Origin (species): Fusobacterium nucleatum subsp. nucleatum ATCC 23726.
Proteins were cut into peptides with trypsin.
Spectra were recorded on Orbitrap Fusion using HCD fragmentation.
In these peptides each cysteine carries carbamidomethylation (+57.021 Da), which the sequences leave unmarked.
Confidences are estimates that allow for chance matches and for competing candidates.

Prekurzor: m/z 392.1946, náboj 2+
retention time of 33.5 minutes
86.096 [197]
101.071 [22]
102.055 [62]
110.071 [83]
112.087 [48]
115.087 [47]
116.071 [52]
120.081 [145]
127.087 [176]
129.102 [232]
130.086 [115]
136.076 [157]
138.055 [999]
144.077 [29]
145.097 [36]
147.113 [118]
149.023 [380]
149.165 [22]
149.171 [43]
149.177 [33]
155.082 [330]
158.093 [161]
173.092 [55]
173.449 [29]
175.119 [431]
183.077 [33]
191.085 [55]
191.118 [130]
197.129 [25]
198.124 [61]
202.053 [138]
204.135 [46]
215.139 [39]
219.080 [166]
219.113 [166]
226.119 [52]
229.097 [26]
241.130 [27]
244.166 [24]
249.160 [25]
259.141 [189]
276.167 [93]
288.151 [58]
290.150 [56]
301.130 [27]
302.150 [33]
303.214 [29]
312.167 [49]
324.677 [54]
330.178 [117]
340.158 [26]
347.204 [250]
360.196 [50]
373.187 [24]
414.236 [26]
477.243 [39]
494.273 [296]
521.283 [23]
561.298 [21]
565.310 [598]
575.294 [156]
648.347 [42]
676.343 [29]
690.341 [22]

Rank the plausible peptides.
AM[+15.9949]AFATR, 0.99

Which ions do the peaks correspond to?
[(175.12, "y1"), (276.17, "y2"), (347.20, "y3"), (494.27, "y4"), (565.31, "y5"), (219.08, "b2"), (158.09, "y1-NH3"), (259.14, "y2-NH3"), (330.18, "y3-NH3"), (477.24, "y4-NH3"), (648.35, "y6-CH4SO"), (155.08, "b2-CH4SO"), (226.12, "b3-CH4SO"), (373.19, "b4-CH4SO"), (191.09, "a2"), (360.20, "p-CH4SO++"), (290.15, "int AFA"), (112.09, "imm R-NH3"), (120.08, "imm F")]

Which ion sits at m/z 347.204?
What appears at m/z 347.204 is y3, namely the last 3 residues (ATR), charge 1+.

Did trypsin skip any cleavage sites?
There are none.